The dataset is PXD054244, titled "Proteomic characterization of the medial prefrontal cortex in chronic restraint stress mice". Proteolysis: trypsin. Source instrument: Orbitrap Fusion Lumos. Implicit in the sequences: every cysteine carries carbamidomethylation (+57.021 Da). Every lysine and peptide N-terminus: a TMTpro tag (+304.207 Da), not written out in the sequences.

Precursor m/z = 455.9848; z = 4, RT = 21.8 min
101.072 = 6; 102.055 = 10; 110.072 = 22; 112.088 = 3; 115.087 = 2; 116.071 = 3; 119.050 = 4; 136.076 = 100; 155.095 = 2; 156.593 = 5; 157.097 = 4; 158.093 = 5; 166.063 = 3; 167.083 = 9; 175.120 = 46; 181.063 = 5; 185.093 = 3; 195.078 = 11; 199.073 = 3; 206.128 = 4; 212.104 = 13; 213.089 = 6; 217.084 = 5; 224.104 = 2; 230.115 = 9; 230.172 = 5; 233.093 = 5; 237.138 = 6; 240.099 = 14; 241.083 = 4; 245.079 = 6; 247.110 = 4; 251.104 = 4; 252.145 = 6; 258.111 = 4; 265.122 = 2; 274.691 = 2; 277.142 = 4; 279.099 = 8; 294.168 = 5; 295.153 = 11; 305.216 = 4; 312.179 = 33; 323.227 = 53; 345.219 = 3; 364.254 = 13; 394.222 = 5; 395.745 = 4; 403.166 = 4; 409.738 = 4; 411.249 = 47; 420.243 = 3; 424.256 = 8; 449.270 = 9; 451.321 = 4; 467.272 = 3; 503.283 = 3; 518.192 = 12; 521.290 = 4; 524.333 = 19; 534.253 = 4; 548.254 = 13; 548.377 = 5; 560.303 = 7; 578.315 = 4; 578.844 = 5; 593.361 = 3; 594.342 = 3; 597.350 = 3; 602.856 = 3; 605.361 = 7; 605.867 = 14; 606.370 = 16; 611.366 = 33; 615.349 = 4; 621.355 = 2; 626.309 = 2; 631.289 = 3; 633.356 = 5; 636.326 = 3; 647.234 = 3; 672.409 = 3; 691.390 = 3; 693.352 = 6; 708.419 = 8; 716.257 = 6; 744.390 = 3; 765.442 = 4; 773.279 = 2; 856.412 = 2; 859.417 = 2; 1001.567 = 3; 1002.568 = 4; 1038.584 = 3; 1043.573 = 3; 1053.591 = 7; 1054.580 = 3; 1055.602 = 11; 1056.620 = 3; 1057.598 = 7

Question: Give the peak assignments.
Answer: imm(Y) = 136.076, y3 = 411.249, y1 = 175.120, y5 = 611.366, y2 = 312.179, imm(H) = 110.072, y4 = 524.333, y2-NH3 = 295.153, imm(E) = 102.055, int PS-H2O = 167.083, y6 = 708.419, int YD = 279.099, int VH = 237.138, int DE = 245.079, imm(Q) = 101.072, int ES = 217.084, y2-H2O = 294.168, y1-NH3 = 158.093, y2++ = 156.593, y3-NH3 = 394.222, y7 = 765.442, y3++ = 206.128, whole tag = 305.216, int PS-CO = 157.097, int YD-CO = 251.104, int ES-H2O = 199.073, y6-NH3 = 691.390, int PS = 185.093, y5-NH3 = 594.342, imm(R-NH3) = 112.088

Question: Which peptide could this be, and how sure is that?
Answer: QEYDESGPSIVHR
How sure: 0.99
Also possible: none

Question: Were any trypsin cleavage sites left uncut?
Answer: No.